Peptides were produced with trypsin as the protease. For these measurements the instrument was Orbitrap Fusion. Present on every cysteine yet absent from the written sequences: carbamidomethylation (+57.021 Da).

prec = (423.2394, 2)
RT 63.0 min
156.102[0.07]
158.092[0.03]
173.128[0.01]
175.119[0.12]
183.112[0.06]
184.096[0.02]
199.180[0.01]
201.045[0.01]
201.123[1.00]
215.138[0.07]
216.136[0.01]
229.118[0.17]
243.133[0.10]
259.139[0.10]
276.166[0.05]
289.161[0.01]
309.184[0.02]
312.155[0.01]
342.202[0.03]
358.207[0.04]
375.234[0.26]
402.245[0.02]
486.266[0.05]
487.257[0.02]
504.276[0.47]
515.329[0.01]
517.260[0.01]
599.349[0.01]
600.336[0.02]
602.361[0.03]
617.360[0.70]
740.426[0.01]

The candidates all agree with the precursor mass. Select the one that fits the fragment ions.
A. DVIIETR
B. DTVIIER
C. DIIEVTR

Final answer: C, DIIEVTR.

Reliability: very high, 99%
Explained peaks: 175.12 (y1) | 276.17 (y2) | 375.23 (y3) | 504.28 (y4) | 617.36 (y5) | 309.18 (y5++) | 229.12 (b2) | 342.20 (b3) | 158.09 (y1-NH3) | 259.14 (y2-NH3) | 358.21 (y3-NH3) | 486.27 (y4-H2O) | 599.35 (y5-H2O) | 600.34 (y5-NH3) | 201.12 (a2) | 215.14 (internal-IE-CO) | 243.13 (internal-IE)